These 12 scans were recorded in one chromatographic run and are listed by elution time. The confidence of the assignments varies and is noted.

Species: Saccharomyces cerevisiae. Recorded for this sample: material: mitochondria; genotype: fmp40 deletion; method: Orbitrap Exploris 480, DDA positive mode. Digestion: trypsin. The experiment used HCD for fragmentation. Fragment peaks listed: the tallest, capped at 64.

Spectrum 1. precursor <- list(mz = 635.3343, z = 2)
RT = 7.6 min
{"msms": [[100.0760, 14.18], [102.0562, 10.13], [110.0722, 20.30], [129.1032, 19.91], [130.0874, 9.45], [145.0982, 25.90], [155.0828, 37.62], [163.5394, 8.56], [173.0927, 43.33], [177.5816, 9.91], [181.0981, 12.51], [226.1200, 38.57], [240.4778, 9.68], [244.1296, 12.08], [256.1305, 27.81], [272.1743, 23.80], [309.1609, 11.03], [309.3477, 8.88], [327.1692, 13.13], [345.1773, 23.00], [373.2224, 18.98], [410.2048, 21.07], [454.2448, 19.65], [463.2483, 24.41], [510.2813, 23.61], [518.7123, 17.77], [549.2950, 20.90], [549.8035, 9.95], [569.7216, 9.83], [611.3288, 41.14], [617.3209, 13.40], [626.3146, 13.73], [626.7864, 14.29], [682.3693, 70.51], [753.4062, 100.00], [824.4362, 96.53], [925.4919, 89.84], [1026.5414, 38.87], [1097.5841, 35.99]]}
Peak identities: 925.4919 [y7] | 463.2483 [y7^2] | 1026.5414 [y8 +T] | 244.1296 [b2 +KD] | 345.1773 [b3 +T] | 129.1032 [y1-H2O] | 130.0874 [y1-NH3] | 226.1200 [b2-H2O] | 327.1692 [b3-H2O] | 611.3288 [b5-H2O]
Best hit: KDTQRIYAM[+15.9949]K
Posterior probability: 50%
Alternatives: DKTQRIYAM[+15.9949]K (confidence 5%)
Neutral mass: 1268.654 Da

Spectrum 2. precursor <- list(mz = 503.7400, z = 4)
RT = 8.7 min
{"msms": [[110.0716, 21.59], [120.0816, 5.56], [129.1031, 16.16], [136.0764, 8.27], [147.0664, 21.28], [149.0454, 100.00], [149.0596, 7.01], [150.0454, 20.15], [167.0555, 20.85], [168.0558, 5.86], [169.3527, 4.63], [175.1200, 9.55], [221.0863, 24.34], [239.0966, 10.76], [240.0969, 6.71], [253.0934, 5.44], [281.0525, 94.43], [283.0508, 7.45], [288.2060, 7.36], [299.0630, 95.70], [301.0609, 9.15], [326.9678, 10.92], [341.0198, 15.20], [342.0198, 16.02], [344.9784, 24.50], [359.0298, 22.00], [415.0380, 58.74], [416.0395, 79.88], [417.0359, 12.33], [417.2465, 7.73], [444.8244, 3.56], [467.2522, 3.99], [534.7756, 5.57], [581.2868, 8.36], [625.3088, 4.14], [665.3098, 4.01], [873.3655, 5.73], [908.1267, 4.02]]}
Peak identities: 175.1200 [y1 +R] | 288.2060 [y2 +L] | 417.2465 [y3 +E] | 534.7756 [y8^2] | 467.2522 [b3 +RYF] | 581.2868 [b4 +N] | 110.0716 [imm(H)] | 120.0816 [imm(F)] | 136.0764 [imm(Y)]
Best hit: RYFNM[+15.9949]SEHEEQKELR
Posterior probability: 90%
Molecular formula: C85H130N26O29S; Monoisotopic mass: 2010.9218 Da; Neutral mass: 2010.931 Da

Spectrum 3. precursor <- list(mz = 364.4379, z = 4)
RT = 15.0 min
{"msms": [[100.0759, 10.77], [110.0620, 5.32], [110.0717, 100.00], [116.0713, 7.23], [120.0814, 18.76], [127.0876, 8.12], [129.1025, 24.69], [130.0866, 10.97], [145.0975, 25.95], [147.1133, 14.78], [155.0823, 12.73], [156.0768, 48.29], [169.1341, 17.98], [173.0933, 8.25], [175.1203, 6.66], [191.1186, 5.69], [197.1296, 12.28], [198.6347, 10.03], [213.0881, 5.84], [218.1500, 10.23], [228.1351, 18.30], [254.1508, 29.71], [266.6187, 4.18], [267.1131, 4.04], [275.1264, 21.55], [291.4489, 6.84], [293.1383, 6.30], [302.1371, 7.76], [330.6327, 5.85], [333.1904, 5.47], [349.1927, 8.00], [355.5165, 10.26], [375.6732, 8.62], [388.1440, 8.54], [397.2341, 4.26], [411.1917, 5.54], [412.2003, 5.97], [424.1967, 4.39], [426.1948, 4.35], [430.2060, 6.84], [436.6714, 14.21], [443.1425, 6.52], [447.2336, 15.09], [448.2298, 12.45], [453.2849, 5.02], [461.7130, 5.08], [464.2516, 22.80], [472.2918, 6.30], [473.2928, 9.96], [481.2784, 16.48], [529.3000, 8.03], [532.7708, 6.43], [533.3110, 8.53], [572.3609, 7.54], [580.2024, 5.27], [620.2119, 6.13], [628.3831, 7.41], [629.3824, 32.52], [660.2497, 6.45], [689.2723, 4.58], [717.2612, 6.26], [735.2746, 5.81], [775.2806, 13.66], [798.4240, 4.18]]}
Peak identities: 147.1133 [y1 +K] | 218.1500 [y2 +A] | 349.1927 [y3 +M] | 533.3110 [y5 +AI] | 798.4240 [y8 +AGH] | 532.7708 [y10^2 +HE] | 355.5165 [y10^3] | 173.0933 [b2 +AT] | 461.7130 [b9^2] | 129.1025 [y1-H2O] | 130.0866 [y1-NH3] | 155.0823 [b2-H2O] | 145.0975 [a2] | 110.0717 [imm(H)] | 120.0814 [imm(F)]
Best hit: ATAFHEAGHAIMAK
Posterior probability: 99%
Molecular formula: C64H99N19O18S; Monoisotopic mass: 1453.7136 Da; Neutral mass: 1453.722 Da

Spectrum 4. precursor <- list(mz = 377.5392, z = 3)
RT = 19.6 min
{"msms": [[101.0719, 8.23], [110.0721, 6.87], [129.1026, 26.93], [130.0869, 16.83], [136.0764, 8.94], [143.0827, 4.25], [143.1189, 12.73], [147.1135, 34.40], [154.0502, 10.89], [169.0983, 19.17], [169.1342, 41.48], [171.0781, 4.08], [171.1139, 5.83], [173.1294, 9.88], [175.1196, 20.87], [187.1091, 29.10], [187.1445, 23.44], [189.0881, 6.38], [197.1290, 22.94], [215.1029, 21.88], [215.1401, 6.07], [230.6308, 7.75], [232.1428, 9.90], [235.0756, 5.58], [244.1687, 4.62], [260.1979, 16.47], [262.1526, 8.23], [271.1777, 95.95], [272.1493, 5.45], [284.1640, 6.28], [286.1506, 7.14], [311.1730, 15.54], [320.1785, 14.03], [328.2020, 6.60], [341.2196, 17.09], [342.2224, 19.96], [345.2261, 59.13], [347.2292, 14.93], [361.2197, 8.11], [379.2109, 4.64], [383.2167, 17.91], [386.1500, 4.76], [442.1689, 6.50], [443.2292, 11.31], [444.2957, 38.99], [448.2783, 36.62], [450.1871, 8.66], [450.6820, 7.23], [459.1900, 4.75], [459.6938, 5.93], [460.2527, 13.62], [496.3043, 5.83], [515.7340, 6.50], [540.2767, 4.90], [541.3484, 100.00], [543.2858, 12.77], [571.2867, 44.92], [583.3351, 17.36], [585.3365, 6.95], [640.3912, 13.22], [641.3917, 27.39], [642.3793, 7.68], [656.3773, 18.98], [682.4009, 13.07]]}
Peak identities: 175.1196 [y1 +R] | 383.2167 [y3 +AH] | 496.3043 [y4 +I] | 583.3351 [y5 +S] | 682.4009 [y6 +V] | 235.0756 [b2 +SM[+15.9949]] | 171.0781 [b2-CH4SO] | 110.0721 [imm(H)]
Best hit: SM[+15.9949]TIVSIAHR
Posterior probability: 90%
Molecular formula: C47H83N15O15S; Monoisotopic mass: 1129.5914 Da; Neutral mass: 1129.596 Da
Likely interfering peptide: VDPVLGR (2+), giving 215.1029 [b2] | 232.1428 [y2] | 345.2261 [y3] | 444.2957 [y4] | 541.3484 [y5] | 656.3773 [y6]

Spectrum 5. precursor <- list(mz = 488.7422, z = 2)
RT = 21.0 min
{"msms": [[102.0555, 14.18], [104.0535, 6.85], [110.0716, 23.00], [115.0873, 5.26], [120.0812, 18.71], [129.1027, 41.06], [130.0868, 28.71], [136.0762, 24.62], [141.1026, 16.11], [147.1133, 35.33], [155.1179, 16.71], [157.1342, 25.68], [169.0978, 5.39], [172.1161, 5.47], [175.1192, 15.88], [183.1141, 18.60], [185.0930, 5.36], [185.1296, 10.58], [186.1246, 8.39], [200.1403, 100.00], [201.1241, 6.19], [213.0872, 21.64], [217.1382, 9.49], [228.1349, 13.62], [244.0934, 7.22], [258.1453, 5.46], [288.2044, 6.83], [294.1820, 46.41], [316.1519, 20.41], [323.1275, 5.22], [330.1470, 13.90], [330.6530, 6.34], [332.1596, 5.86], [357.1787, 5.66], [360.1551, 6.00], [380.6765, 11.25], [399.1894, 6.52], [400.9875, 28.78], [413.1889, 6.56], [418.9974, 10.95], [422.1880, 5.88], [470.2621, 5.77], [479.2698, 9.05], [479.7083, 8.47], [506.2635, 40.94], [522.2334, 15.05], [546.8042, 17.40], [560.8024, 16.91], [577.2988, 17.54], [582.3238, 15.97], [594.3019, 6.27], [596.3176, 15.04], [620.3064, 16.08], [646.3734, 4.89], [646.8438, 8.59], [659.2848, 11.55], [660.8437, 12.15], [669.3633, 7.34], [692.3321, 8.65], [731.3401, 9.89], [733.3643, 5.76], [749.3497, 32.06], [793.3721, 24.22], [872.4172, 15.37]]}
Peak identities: 147.1133 [y1 +K] | 294.1820 [y2 +F] | 506.2635 [y4 +PD] | 620.3064 [y5 +N] | 749.3497 [y6 +E] | 228.1349 [b2 +NI] | 357.1787 [b3 +E] | 129.1027 [y1-H2O] | 130.0868 [y1-NH3] | 731.3401 [y6-H2O] | 200.1403 [a2] | 360.1551 [internal PDF] | 102.0555 [imm(E)] | 120.0812 [imm(F)]
Best hit: NIENPDFK
Posterior probability: 99%
Molecular formula: C43H65N11O15; Monoisotopic mass: 975.4662 Da; Neutral mass: 975.470 Da

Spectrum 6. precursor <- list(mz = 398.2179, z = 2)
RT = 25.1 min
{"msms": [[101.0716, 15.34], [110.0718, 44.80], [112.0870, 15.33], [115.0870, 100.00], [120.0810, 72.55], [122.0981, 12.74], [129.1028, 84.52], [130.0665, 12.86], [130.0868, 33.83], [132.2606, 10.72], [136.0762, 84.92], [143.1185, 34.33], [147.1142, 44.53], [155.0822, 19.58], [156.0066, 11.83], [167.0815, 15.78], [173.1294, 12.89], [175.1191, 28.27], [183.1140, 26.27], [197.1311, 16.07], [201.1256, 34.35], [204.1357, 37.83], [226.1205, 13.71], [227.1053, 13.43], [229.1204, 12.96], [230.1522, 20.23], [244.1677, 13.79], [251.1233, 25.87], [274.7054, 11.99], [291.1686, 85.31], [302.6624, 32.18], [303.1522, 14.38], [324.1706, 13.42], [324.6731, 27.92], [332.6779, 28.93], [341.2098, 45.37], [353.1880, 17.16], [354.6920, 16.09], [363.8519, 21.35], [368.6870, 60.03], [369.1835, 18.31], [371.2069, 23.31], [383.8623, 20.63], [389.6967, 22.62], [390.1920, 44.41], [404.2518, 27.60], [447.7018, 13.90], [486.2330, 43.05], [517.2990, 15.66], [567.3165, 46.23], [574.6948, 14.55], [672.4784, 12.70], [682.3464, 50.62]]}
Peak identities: 147.1142 [y1 +K] | 204.1357 [y2 +G] | 291.1686 [y3 +S] | 404.2518 [y4 +L] | 567.3165 [y5 +Y] | 682.3464 [y6 +D] | 229.1204 [b2 +LD] | 129.1028 [y1-H2O] | 130.0868 [y1-NH3] | 201.1256 [a2] | 136.0762 [imm(Y)]
Best hit: LDYLSGK
Posterior probability: 99%
Molecular formula: C36H58N8O12; Monoisotopic mass: 794.4174 Da; Neutral mass: 794.421 Da

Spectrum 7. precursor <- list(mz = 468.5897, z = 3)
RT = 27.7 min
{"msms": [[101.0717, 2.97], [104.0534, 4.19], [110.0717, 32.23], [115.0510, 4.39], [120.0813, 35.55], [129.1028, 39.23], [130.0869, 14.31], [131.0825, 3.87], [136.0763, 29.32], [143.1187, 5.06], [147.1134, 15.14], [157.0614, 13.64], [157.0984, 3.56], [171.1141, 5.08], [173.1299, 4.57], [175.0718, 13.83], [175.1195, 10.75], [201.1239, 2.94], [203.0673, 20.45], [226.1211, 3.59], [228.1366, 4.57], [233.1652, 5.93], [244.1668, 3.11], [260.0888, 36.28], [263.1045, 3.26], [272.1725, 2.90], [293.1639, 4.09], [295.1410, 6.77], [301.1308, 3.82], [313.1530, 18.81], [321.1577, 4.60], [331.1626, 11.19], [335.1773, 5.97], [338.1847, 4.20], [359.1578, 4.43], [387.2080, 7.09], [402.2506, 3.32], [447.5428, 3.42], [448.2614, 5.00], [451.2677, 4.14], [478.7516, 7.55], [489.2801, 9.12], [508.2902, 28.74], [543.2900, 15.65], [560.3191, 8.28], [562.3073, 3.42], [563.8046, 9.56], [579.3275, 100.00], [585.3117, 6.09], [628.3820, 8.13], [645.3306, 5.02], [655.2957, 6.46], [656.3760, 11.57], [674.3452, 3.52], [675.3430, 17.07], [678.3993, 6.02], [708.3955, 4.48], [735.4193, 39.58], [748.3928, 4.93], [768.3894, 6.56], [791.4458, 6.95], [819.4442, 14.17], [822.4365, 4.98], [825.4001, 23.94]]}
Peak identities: 147.1134 [y1 +K] | 335.1773 [y3 +GM] | 448.2614 [y4 +L] | 585.3117 [y5 +H] | 293.1639 [y5^2] | 748.3928 [y6 +Y] | 543.2900 [b5] | 656.3760 [b6 +L] | 819.4442 [b7 +Y] | 478.7516 [b8^2 +H] | 563.8046 [b10^2 +LG] | 129.1028 [y1-H2O] | 130.0869 [y1-NH3] | 628.3820 [a6] | 791.4458 [a7] | 104.0534 [imm(M)] | 110.0717 [imm(H)] | 136.0763 [imm(Y)]
Best hit: RETVGLYHLGMK
Posterior probability: 99%
Molecular formula: C62H102N18O17S; Monoisotopic mass: 1402.7391 Da; Neutral mass: 1402.747 Da

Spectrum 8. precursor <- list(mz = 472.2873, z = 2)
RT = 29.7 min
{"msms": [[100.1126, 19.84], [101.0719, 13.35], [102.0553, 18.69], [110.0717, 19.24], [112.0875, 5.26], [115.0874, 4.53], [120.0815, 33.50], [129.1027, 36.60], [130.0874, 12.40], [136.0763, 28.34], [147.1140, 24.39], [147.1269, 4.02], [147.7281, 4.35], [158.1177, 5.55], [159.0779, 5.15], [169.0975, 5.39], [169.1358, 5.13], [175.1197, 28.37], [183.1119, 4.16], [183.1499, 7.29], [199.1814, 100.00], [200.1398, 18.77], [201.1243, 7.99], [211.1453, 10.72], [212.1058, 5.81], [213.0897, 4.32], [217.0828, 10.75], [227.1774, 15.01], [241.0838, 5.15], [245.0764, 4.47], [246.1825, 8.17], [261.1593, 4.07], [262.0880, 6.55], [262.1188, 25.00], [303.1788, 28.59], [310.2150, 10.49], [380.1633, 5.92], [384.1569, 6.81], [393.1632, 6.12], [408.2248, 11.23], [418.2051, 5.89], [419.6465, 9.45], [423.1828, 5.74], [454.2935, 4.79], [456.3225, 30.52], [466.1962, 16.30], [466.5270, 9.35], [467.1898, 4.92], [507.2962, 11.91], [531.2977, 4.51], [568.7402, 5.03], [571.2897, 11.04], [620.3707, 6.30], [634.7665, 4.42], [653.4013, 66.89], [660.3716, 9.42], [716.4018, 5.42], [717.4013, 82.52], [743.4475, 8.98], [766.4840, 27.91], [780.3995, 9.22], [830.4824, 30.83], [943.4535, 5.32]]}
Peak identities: 147.1140 [y1 +K] | 246.1825 [y2 +V] | 456.3225 [y4 +PL] | 660.3716 [y6 +GM[+15.9949]] | 717.4013 [y7 +G] | 830.4824 [y8 +L] | 227.1774 [b2 +IL] | 129.1027 [y1-H2O] | 130.0874 [y1-NH3] | 653.4013 [y7-CH4SO] | 766.4840 [y8-CH4SO] | 199.1814 [a2] | 262.0880 [internal GGM[+15.9949]] | 310.2150 [internal PLV]
Best hit: ILGGM[+15.9949]PLVK
Posterior probability: 99%
Molecular formula: C43H78N10O11S; Monoisotopic mass: 942.5572 Da; Neutral mass: 942.560 Da

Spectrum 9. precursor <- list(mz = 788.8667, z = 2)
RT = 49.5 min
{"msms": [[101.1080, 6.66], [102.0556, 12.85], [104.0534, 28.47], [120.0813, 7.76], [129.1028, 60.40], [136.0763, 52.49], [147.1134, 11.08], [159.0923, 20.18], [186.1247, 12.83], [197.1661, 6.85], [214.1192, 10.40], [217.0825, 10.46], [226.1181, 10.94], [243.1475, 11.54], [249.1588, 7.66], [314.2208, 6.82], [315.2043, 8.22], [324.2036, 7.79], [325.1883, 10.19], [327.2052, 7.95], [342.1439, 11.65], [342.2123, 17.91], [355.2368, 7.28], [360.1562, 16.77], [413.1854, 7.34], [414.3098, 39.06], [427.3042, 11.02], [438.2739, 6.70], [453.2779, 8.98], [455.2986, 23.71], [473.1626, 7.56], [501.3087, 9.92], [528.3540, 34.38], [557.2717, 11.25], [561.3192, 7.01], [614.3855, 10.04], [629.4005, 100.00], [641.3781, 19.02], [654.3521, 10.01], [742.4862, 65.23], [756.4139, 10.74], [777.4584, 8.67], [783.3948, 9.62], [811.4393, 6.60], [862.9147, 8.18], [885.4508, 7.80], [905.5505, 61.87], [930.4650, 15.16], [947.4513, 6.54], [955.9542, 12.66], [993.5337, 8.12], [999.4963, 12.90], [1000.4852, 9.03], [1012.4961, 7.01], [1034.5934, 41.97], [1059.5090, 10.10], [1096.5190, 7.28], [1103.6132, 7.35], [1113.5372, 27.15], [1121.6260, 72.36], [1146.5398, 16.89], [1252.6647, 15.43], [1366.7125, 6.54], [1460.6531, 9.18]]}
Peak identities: 147.1134 [y1 +K] | 654.3521 [y5] | 783.3948 [y6 +E] | 930.4650 [y7 +F] | 1059.5090 [y8 +E] | 1146.5398 [y9 +S] | 360.1562 [b3 +[-17.0265]-QFT] | 129.1028 [y1-H2O] | 342.1439 [b3-H2O] | 413.1854 [b4-H2O] | 101.1080 [imm(K)] | 102.0556 [imm(E)] | 120.0813 [imm(F)] | 136.0763 [imm(Y)]
Best hit: [-17.0265]-QFTASEFESYKEK
Posterior probability: 90%
Molecular formula: C72H101N15O25; Monoisotopic mass: 1575.7093 Da; Neutral mass: 1575.719 Da

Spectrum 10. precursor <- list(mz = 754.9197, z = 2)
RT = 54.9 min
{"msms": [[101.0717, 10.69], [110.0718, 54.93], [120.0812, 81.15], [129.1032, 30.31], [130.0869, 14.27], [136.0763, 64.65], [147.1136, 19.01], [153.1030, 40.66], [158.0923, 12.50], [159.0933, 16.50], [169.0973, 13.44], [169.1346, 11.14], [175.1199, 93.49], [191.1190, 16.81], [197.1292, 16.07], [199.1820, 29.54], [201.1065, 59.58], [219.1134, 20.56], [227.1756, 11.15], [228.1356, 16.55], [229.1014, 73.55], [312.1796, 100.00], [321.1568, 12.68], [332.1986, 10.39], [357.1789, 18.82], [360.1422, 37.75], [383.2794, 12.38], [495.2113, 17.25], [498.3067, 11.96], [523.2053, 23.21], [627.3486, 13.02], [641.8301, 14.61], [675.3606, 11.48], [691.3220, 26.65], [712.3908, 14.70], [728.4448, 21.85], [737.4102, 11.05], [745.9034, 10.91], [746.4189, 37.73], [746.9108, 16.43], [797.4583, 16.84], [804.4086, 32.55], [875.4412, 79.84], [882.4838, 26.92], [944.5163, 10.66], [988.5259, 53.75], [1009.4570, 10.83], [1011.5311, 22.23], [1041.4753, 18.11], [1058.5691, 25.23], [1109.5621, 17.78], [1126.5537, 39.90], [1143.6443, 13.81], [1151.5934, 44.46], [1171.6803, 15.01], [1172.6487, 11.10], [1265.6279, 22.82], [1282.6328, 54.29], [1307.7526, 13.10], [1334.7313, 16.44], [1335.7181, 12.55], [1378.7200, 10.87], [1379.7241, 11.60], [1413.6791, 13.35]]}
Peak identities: 175.1199 [y1 +R] | 712.3908 [y5] | 882.4838 [y7 +GL] | 1011.5311 [y8 +E] | 1126.5537 [y9 +D] | 1282.6328 [y10 +R] | 641.8301 [y10^2] | 227.1756 [b2 +IL] | 383.2794 [b3 +R] | 498.3067 [b4 +D] | 627.3486 [b5 +E] | 797.4583 [b7 +GL] | 944.5163 [b8 +F] | 1058.5691 [b9 +N] | 1334.7313 [b11 +LY] | 158.0923 [y1-NH3] | 321.1568 [y2-NH3] | 1265.6279 [y10-NH3] | 1378.7200 [y11-NH3] | 199.1820 [a2] | 745.9034 [precursor-H2O^2] | 746.4189 [precursor-NH3^2] | 120.0812 [imm(F)] | 136.0763 [imm(Y)] | 1379.7241 [y11-NH3 iso1]
Best hit: ILRDEGLFNLYR
Posterior probability: 99%
Molecular formula: C69H109N19O19; Monoisotopic mass: 1507.8147 Da; Neutral mass: 1507.825 Da

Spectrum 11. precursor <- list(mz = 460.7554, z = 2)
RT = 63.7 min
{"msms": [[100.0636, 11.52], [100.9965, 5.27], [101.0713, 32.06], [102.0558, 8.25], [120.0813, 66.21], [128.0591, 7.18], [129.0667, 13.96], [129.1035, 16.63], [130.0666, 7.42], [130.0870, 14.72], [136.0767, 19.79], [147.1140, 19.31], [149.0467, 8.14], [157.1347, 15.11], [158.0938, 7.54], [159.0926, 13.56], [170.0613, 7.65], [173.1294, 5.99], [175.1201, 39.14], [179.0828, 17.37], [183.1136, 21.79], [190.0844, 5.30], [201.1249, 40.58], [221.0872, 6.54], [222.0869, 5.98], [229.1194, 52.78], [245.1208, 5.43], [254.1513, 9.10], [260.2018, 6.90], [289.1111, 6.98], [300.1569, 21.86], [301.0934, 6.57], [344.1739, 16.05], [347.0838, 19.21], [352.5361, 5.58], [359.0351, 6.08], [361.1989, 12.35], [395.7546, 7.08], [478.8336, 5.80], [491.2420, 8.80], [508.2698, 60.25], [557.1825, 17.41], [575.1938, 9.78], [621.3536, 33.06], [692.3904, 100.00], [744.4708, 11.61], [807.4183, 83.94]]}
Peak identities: 175.1201 [y1 +R] | 361.1989 [y2 +W] | 508.2698 [y3 +F] | 621.3536 [y4 +L] | 692.3904 [y5 +A] | 807.4183 [y6 +D] | 229.1194 [b2 +LD] | 300.1569 [b3 +A] | 158.0938 [y1-NH3] | 344.1739 [y2-NH3] | 491.2420 [y3-NH3] | 201.1249 [a2] | 120.0813 [imm(F)] | 159.0926 [imm(W)]
Best hit: LDALFWR
Posterior probability: 99%
Molecular formula: C45H65N11O10; Monoisotopic mass: 919.4916 Da; Neutral mass: 919.496 Da

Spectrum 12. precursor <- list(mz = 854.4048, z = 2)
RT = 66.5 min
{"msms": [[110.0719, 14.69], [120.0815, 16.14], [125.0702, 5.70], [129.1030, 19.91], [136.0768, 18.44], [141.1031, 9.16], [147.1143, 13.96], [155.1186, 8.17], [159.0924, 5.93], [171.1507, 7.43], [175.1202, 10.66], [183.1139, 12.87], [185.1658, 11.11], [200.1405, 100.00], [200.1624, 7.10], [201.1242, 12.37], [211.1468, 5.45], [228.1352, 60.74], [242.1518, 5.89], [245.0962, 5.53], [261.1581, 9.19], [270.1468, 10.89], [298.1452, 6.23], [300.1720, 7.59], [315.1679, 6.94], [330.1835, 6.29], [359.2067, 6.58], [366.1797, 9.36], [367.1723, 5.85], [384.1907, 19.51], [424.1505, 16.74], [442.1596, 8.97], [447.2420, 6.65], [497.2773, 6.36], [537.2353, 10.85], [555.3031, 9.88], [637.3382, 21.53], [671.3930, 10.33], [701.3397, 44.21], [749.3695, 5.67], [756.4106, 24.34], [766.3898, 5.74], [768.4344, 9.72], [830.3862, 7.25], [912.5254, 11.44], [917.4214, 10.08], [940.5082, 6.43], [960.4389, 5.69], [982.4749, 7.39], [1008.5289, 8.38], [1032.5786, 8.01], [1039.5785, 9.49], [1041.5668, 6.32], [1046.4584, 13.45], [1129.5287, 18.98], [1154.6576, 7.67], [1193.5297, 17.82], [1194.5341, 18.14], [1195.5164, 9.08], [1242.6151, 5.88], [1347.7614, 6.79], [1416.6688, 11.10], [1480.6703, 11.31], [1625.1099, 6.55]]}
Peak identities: 147.1143 [y1 +K] | 701.3397 [y5] | 830.3862 [y6 +E] | 917.4214 [y7 +S] | 1046.4584 [y8 +E] | 1193.5297 [y9 +F] | 1480.6703 [y12 +SSI] | 228.1352 [b2 +NI] | 315.1679 [b3 +S] | 129.1030 [y1-H2O] | 637.3382 [y5-CH4SO] | 766.3898 [y6-CH4SO] | 1129.5287 [y9-CH4SO] | 1242.6151 [y10-CH4SO] | 298.1452 [b3-NH3] | 384.1907 [b4-H2O] | 497.2773 [b5-H2O] | 200.1405 [a2] | 183.1139 [internal IS-H2O] | 201.1242 [internal IS] | 245.0962 [internal PM[+15.9949]] | 120.0815 [imm(F)] | 136.0768 [imm(Y)] | 1194.5341 [y9 iso1]
Best hit: NISSIFESEPM[+15.9949]YFK
Posterior probability: 99%
Molecular formula: C78H114N16O25S; Monoisotopic mass: 1706.7862 Da; Neutral mass: 1706.795 Da